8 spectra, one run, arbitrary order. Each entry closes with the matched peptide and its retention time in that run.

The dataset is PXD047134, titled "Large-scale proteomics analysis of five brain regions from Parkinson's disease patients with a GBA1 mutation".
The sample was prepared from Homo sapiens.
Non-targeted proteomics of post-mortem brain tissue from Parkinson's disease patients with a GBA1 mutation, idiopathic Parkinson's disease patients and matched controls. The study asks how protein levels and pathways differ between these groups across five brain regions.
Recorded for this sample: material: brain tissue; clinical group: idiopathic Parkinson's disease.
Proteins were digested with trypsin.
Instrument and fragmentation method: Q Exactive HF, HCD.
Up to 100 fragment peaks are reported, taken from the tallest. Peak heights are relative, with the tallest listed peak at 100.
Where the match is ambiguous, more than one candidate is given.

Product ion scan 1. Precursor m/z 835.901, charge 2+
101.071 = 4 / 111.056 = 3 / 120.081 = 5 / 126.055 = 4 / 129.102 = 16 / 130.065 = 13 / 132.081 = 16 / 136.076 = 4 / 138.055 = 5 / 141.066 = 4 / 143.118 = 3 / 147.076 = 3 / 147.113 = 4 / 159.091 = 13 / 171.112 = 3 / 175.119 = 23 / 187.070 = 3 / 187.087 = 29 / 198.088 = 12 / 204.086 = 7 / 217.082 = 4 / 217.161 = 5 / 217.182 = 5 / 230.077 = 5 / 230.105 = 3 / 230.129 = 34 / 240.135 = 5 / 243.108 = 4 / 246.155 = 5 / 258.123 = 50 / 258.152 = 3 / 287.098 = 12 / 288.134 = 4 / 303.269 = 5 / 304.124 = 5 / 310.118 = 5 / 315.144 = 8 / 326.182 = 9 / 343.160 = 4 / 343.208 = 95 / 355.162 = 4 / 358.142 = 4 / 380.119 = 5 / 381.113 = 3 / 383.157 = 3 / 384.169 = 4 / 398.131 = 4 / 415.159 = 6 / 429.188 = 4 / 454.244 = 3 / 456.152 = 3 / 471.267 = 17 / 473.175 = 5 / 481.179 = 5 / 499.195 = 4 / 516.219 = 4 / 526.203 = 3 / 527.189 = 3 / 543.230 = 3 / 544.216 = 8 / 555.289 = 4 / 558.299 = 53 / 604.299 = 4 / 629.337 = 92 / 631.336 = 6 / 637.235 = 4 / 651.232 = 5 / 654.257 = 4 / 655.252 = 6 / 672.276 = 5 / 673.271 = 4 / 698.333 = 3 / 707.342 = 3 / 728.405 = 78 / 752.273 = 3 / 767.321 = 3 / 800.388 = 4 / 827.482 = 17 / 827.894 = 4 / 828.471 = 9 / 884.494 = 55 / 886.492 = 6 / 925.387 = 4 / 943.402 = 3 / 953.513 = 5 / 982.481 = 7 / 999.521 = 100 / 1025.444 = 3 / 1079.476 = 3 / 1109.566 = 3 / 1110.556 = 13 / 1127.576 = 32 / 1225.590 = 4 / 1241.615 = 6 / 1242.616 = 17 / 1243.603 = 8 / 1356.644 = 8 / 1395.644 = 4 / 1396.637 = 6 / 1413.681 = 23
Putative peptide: AWGNN[Deamidated]QDGVVASQPAR, probability 98%
Marked peaks: 175.119: y1; 246.155: y2; 343.208: y3; 471.267: y4; 558.299: y5; 629.337: y6; 728.405: y7; 827.482: y8; 884.494: y9; 999.521: y10; 1127.576: y11; 1242.616: y12; 1356.644: y13; 1413.681: y14; 707.342: y14²⁺; 800.388: y15²⁺; 258.123: b2; 315.144: b3; 429.188: b4; 544.216: b5; 672.276: b6; 943.402: b9; 326.182: y3-NH3; 454.244: y4-NH3; 982.481: y10-NH3; 1109.566: y11-H2O; 1110.556: y11-NH3; 555.289: y11-H2O²⁺; 1225.590: y12-NH3; 1395.644: y14-H2O; 1396.637: y14-NH3; 698.333: y14-H2O²⁺; 526.203: b5-H2O; 527.189: b5-NH3; 654.257: b6-H2O; 655.252: b6-NH3; 925.387: b9-H2O; 1025.444: b10-NH3; 230.129: a2; 516.219: a5; 143.118: internal VA-CO; 171.112: internal VA; 230.077: internal NN[Deamidated]; 287.098: internal GNN[Deamidated]; 415.159: internal GNN[Deamidated]Q; 473.175: internal WGNN[Deamidated]; 101.071: Q immonium; 159.091: W immonium
Eluted at 65.9 min

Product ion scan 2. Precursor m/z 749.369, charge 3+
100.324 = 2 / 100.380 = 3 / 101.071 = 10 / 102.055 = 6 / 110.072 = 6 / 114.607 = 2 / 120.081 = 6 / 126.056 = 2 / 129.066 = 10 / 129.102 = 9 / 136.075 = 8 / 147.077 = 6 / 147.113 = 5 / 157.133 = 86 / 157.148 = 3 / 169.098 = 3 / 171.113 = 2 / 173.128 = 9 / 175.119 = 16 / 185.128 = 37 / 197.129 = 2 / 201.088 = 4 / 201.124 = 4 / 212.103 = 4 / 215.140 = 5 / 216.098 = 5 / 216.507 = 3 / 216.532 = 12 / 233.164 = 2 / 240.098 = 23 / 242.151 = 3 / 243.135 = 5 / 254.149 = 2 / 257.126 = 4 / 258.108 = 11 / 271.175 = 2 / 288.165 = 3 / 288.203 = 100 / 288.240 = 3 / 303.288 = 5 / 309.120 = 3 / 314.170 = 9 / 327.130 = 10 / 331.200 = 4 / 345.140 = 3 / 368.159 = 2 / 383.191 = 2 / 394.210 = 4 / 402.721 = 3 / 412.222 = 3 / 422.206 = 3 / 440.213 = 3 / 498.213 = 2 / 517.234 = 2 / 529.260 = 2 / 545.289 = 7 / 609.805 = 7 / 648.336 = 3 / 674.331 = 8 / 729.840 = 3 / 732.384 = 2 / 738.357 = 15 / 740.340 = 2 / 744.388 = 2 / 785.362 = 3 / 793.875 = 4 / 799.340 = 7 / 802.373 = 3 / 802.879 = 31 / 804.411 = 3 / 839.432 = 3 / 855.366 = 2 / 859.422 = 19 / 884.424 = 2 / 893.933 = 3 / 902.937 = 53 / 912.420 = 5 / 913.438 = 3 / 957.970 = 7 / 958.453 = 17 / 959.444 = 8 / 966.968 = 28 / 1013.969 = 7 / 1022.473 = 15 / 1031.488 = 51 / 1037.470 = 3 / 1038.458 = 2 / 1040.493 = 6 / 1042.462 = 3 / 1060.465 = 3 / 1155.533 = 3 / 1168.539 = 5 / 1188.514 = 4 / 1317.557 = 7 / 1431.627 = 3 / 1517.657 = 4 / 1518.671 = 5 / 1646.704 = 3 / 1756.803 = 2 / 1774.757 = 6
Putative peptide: AIEQSIEQEEGLN[Deamidated]RSSADLR, probability 95%
Marked peaks: 175.119: y1; 288.203: y2; 648.336: y6; 402.721: y7²⁺; 545.289: y10²⁺; 609.805: y11²⁺; 674.331: y12²⁺; 738.357: y13²⁺; 802.879: y14²⁺; 859.422: y15²⁺; 902.937: y16²⁺; 966.968: y17²⁺; 1031.488: y18²⁺; 185.128: b2; 314.170: b3; 529.260: b5; 271.175: y2-NH3; 394.210: y7-NH3²⁺; 729.840: y13-NH3²⁺; 793.875: y14-H2O²⁺; 893.933: y16-H2O²⁺; 957.970: y17-H2O²⁺; 958.453: y17-NH3²⁺; 1022.473: y18-H2O²⁺; 913.438: b17-H2O²⁺; 157.133: a2; 171.113: internal GL; 173.128: internal SI-CO; 201.124: internal SI; 215.140: internal IE-CO; 216.098: internal QS; 240.098: internal EQ-H2O; 243.135: internal IE; 258.108: internal EQ; 327.130: internal EQS-H2O; 345.140: internal EQS; 101.071: Q immonium; 102.055: E immonium
Eluted at 96.9 min

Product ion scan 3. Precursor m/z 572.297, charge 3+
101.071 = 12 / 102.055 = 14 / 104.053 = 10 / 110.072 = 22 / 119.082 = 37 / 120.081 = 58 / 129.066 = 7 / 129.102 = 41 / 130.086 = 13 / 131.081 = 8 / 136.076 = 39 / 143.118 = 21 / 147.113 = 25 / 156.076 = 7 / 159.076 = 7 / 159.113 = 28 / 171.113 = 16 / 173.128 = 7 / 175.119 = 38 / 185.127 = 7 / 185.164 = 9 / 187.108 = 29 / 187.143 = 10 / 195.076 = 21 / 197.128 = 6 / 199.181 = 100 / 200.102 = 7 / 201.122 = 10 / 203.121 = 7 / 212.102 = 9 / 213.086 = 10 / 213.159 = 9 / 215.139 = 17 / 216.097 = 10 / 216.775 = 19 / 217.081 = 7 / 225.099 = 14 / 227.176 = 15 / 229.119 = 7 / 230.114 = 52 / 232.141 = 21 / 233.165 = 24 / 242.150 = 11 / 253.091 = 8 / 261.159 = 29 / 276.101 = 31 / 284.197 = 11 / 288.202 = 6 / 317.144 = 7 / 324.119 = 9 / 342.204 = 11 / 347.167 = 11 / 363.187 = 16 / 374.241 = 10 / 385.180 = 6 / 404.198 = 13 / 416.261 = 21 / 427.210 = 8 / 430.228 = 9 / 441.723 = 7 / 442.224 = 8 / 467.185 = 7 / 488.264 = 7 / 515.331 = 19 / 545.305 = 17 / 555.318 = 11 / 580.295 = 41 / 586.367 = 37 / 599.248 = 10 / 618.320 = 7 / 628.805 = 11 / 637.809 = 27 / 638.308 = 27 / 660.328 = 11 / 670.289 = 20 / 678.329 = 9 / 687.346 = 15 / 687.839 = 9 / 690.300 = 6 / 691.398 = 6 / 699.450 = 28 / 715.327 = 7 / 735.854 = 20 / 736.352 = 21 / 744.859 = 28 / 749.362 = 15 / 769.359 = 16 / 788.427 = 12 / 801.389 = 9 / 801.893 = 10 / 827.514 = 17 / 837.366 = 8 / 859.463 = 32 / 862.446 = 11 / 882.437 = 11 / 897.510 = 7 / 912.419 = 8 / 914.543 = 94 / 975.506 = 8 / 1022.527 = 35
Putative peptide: LIDVN[Deamidated]HYAKDEVAAR, probability 99%
Marked peaks: 175.119: y1; 416.261: y4; 545.305: y5; 660.328: y6; 788.427: y7; 859.463: y8; 1022.527: y9; 580.295: y10²⁺; 637.809: y11²⁺; 687.346: y12²⁺; 744.859: y13²⁺; 227.176: b2; 342.204: b3; 628.805: y11-H2O²⁺; 735.854: y13-H2O²⁺; 736.352: y13-NH3²⁺; 199.181: a2; 242.150: internal VAA; 467.185: internal DVN[Deamidated]H; 102.055: E immonium; 110.072: H immonium; 136.076: Y immonium; 638.308: y11²⁺+i
Eluted at 69.8 min

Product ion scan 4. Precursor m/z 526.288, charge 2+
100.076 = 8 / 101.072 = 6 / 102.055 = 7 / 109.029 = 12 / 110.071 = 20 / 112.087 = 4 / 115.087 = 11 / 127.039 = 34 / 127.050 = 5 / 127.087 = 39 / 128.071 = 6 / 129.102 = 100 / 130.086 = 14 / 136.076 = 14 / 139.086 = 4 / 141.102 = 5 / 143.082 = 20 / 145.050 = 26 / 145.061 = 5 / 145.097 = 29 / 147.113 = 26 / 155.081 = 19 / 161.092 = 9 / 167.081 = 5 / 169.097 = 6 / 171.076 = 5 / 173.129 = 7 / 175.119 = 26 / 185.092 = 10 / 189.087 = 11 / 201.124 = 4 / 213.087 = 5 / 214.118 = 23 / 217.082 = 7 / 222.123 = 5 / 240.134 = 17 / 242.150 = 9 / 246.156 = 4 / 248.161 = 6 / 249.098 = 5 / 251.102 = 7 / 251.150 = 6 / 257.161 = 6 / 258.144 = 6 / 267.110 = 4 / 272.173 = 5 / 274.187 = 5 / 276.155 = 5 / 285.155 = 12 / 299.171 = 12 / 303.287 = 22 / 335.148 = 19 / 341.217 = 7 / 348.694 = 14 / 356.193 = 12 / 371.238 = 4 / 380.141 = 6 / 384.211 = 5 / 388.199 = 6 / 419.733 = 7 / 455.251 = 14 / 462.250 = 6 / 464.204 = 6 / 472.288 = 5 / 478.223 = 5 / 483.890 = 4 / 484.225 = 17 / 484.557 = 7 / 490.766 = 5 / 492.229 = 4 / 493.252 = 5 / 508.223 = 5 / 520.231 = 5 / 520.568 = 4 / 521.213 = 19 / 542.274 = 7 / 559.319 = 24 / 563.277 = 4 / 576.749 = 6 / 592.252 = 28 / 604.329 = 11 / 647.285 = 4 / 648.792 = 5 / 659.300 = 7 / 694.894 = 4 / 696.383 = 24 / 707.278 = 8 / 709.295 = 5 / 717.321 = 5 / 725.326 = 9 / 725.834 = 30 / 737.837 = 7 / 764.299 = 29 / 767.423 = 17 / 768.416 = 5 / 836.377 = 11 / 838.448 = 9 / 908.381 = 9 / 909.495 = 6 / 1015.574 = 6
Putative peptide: AAAAAHSTPVR, probability 99%
Marked peaks: 175.119: y1; 274.187: y2; 371.238: y3; 472.288: y4; 559.319: y5; 696.383: y6; 348.694: y6²⁺; 767.423: y7; 384.211: y7²⁺; 838.448: y8; 419.733: y8²⁺; 909.495: y9; 455.251: y9²⁺; 490.766: y10²⁺; 143.082: b2; 214.118: b3; 285.155: b4; 356.193: b5; 493.252: b6; 257.161: y2-NH3; 115.087: a2; 110.071: H immonium; 112.087: R-NH3 immonium
Eluted at 17.1 min

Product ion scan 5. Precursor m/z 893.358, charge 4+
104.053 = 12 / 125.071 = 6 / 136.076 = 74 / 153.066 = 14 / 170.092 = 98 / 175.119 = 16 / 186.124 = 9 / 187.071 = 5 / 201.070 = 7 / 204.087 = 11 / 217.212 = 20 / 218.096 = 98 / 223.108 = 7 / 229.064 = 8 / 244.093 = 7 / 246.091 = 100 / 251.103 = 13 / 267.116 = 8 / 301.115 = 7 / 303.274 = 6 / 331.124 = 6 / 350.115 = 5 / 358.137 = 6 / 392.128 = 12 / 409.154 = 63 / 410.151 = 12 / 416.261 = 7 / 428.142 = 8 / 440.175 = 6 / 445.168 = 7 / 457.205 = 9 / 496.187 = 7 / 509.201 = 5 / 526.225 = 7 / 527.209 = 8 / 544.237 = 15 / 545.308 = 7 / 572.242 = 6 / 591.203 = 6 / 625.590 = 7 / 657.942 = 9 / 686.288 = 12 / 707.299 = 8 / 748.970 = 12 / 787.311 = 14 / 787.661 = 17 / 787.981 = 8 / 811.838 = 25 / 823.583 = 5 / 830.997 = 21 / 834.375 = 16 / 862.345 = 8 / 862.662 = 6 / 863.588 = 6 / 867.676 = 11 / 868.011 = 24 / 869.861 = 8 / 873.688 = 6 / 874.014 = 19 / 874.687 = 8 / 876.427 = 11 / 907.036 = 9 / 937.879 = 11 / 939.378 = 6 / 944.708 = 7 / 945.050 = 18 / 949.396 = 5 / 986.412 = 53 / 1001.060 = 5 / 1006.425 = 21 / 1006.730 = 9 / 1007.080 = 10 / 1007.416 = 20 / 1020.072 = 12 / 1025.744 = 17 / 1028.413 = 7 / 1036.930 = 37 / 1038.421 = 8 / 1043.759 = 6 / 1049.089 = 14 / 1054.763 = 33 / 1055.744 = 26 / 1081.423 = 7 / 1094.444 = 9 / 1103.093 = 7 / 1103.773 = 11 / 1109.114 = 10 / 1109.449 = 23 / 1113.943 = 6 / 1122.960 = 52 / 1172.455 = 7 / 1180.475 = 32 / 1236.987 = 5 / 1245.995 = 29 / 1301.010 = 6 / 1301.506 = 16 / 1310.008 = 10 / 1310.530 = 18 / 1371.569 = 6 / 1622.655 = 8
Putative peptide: NMYSGGENVQMN[Deamidated]GDTPHDGGHGGGGHGDC[Carbamidomethyl]EELQR, probability 98%
Marked peaks: 175.119: y1; 416.261: y3; 545.308: y4; 834.375: y6; 949.396: y7; 1006.425: y8; 572.242: y9²⁺; 1371.569: y13; 686.288: y13²⁺; 1622.655: y16; 811.838: y16²⁺; 937.879: y18²⁺; 625.590: y18³⁺; 986.412: y19²⁺; 657.942: y19³⁺; 1036.930: y20²⁺; 1094.444: y21²⁺; 1122.960: y22²⁺; 748.970: y22³⁺; 1180.475: y23²⁺; 787.311: y23³⁺; 1245.995: y24²⁺; 830.997: y24³⁺; 1310.008: y25²⁺; 873.688: y25³⁺; 944.708: y27³⁺; 1006.730: y29³⁺; 1025.744: y30³⁺; 1054.763: y31³⁺; 1109.114: y32³⁺; 246.091: b2; 409.154: b3; 496.187: b4; 874.687: b27³⁺; 1028.413: y20-NH3²⁺; 1113.943: y22-H2O²⁺; 1236.987: y24-H2O²⁺; 1301.010: y25-H2O²⁺; 1301.506: y25-NH3²⁺; 229.064: b2-NH3; 392.128: b3-NH3; 218.096: a2; 187.071: internal GE; 223.108: internal YS-CO; 244.093: internal EN; 251.103: internal YS; 301.115: internal GEN; 331.124: internal SGGE; 358.137: internal GGEN; 104.053: M immonium; 136.076: Y immonium; 945.050: y27³⁺+i; 1109.449: y32³⁺+i
Eluted at 64.8 min

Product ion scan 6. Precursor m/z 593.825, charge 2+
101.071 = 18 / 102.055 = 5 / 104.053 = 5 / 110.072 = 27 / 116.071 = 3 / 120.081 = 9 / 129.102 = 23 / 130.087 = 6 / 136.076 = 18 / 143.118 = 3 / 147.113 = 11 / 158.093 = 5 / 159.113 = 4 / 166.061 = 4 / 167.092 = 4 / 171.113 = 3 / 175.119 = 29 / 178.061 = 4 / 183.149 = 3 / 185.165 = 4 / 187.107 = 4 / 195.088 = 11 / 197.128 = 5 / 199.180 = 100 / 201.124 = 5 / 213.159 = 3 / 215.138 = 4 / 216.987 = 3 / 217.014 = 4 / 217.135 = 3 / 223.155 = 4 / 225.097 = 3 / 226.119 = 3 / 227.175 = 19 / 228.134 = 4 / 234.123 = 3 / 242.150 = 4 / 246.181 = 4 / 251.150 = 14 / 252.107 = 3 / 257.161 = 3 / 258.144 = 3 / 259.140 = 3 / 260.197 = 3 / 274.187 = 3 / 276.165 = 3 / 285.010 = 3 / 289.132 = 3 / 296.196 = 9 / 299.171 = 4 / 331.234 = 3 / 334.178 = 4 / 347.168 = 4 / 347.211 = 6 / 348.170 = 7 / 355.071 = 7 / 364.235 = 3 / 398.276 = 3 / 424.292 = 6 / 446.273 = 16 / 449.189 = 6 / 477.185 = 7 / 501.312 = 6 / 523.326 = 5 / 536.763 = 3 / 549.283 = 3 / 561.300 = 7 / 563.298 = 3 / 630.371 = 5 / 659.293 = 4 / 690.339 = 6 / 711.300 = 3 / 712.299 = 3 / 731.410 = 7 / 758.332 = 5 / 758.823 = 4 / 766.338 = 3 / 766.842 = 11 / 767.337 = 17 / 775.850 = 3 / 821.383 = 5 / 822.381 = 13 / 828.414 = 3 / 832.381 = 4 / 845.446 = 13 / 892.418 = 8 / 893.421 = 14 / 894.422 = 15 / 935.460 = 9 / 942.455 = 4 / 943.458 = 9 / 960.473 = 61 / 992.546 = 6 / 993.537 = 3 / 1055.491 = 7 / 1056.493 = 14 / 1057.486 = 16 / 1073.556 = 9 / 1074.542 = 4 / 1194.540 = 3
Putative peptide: IIN[Deamidated]NTENLVR, probability 99%
Marked peaks: 175.119: y1; 274.187: y2; 501.312: y4; 731.410: y6; 845.446: y7; 960.473: y8; 1073.556: y9; 227.175: b2; 158.093: y1-NH3; 257.161: y2-NH3; 828.414: y7-NH3; 942.455: y8-H2O; 199.180: a2; 102.055: E immonium
Eluted at 73.4 min

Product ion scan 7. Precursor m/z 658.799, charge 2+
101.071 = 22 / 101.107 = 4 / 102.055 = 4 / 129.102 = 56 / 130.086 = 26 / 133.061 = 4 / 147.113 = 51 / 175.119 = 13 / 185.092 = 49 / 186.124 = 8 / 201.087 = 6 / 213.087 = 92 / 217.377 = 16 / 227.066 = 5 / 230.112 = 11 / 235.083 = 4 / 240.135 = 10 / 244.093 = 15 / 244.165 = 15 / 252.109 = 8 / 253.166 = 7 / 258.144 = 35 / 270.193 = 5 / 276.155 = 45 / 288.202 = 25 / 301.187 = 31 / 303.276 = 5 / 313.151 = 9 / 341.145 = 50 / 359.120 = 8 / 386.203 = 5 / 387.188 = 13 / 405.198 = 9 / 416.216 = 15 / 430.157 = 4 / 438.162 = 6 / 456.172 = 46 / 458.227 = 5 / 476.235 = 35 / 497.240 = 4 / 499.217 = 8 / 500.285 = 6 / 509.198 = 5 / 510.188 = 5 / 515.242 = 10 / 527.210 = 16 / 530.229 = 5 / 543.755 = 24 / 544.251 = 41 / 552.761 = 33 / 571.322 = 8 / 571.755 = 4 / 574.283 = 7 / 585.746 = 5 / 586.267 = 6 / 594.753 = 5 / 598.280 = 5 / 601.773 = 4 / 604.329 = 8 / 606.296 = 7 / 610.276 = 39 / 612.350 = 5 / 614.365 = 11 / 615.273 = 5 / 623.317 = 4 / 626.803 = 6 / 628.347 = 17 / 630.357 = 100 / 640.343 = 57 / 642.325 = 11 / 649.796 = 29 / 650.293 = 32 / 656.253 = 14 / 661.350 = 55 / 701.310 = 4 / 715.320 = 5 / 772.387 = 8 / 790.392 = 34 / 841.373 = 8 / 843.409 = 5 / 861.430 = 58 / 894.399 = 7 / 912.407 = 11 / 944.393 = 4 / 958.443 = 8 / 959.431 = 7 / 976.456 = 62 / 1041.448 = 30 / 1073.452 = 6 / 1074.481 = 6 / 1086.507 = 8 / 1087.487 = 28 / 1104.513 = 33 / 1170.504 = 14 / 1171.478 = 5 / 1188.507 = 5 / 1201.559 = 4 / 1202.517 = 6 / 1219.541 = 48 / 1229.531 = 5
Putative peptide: PDQDAEGKAEEK, probability 90%
Marked peaks: 147.113: y1; 276.155: y2; 405.198: y3; 476.235: y4; 604.329: y5; 661.350: y6; 790.392: y7; 861.430: y8; 976.456: y9; 1104.513: y10; 552.761: y10²⁺; 1219.541: y11; 610.276: y11²⁺; 213.087: b2; 341.145: b3; 456.172: b4; 527.210: b5; 656.253: b6; 841.373: b8; 912.407: b9; 1041.448: b10; 585.746: b11²⁺; 129.102: y1-H2O; 130.086: y1-NH3; 258.144: y2-H2O; 387.188: y3-H2O; 458.227: y4-H2O; 772.387: y7-H2O; 958.443: y9-H2O; 959.431: y9-NH3; 1086.507: y10-H2O; 1087.487: y10-NH3; 543.755: y10-H2O²⁺; 544.251: y10-NH3²⁺; 1202.517: y11-NH3; 438.162: b4-H2O; 509.198: b5-H2O; 510.188: b5-NH3; 894.399: b9-H2O; 185.092: a2; 313.151: a3; 499.217: a5; 649.796: parent-H2O²⁺; 650.293: parent-NH3²⁺; 186.124: internal GK; 201.087: internal AE; 244.093: internal DQ; 359.120: internal DQD; 386.203: internal AEGK; 430.157: internal DQDA; 101.071: Q immonium; 101.107: K immonium; 102.055: E immonium
Eluted at 15.5 min

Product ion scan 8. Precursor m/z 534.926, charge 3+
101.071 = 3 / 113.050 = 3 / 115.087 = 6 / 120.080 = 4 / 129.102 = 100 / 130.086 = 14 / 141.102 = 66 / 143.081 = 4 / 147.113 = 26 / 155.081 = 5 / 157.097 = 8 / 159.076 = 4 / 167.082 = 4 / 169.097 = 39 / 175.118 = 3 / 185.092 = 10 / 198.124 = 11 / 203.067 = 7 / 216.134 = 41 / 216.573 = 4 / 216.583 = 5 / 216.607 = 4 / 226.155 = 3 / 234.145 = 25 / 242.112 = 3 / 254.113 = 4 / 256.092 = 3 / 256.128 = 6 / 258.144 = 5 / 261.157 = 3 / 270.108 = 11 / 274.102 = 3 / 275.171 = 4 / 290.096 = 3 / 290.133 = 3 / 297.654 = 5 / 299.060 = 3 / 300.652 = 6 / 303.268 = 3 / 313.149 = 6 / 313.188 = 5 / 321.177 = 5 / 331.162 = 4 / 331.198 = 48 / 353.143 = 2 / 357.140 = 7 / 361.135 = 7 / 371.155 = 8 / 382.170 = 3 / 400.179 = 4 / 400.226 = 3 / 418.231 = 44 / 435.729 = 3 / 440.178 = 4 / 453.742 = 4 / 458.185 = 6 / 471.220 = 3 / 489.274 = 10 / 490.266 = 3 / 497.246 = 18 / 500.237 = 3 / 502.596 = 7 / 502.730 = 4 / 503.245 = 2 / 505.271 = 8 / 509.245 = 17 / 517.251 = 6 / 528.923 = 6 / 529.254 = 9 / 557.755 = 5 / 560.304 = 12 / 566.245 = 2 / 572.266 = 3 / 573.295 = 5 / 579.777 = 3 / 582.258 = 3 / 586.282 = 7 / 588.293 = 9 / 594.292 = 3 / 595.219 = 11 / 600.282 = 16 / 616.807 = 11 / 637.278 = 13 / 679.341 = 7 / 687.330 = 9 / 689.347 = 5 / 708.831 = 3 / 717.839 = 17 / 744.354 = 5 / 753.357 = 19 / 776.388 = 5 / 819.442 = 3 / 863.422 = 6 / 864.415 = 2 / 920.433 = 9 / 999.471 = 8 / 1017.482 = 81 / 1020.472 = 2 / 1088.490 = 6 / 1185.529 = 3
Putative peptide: PASDSKPGSSEAAPSSK, probability 99%
Marked peaks: 147.113: y1; 234.145: y2; 321.177: y3; 418.231: y4; 489.274: y5; 560.304: y6; 689.347: y7; 776.388: y8; 863.422: y9; 920.433: y10; 1017.482: y11; 509.245: y11²⁺; 573.295: y12²⁺; 616.807: y13²⁺; 717.839: y15²⁺; 753.357: y16²⁺; 169.097: b2; 256.128: b3; 371.155: b4; 458.185: b5; 586.282: b6; 557.755: b12²⁺; 1185.529: b13; 129.102: y1-H2O; 130.086: y1-NH3; 216.134: y2-H2O; 999.471: y11-H2O; 500.237: y11-H2O²⁺; 708.831: y15-H2O²⁺; 744.354: y16-H2O²⁺; 353.143: b4-H2O; 440.178: b5-H2O; 141.102: a2; 528.923: parent-H2O³⁺; 529.254: parent-NH3³⁺; 115.087: internal AA-CO; 143.081: internal AA; 155.081: internal PG; 157.097: internal PS-CO; 159.076: internal AS; 167.082: internal PS-H2O; 185.092: internal PS; 203.067: internal SD; 226.155: internal KP; 242.112: internal PGS; 256.092: internal ASD-H2O; 274.102: internal ASD; 290.096: internal SDS; 313.149: internal DSK-H2O; 313.188: internal SKP; 331.162: internal DSK; 361.135: internal ASDS
Eluted at 22.1 min